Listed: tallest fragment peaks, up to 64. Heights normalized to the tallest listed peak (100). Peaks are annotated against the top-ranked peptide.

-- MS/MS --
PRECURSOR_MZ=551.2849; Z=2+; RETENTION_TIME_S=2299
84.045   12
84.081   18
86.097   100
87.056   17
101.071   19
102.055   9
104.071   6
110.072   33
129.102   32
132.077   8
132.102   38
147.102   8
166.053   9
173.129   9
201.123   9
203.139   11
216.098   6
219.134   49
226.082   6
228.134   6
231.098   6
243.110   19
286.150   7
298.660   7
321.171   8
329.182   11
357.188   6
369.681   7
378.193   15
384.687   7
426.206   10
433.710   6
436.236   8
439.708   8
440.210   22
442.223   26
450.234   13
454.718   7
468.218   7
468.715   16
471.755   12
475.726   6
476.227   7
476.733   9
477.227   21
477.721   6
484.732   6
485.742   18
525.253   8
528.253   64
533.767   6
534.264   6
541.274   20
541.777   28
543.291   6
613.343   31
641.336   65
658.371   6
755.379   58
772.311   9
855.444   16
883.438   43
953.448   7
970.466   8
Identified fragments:
132.102 → y1+ +L
219.134 → y2+ +S
286.150 → b2+ +RE
357.188 → b3+ +A
528.253 → b5+ +GN
641.336 → b6+ +I
321.171 → b6++
755.379 → b7+ +N
378.193 → b7++
883.438 → b8+ +Q
442.223 → b8++
970.466 → b9+ +S
485.742 → b9++
201.123 → y2-H2O+
329.182 → y3-H2O+
369.681 → b7-NH3++
433.710 → b8-NH3++
953.448 → b9-NH3+
476.733 → b9-H2O++
477.227 → b9-NH3++
613.343 → a6+
855.444 → a8+
216.098 → internal QS
228.134 → internal NI
243.110 → internal NQ
84.045 → imm(E-H2O)
86.097 → imm(L/I)
87.056 → imm(N)
101.071 → imm(Q)
102.055 → imm(E)
Putative peptide: REAGNINQSL, 0.99
Monoisotopic mass: 1100.5574 Da
Precursor mass error: -2.0 ppm
Matched intensity: 65%
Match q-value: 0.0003
Observed mass: 1100.555 Da

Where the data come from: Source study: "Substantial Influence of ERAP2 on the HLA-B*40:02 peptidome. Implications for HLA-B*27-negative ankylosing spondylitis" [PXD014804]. Sample origin: Homo sapiens. Measurement was carried out with no protease digestion. Spectra were acquired by HCD fragmentation; the instrument was Q Exactive.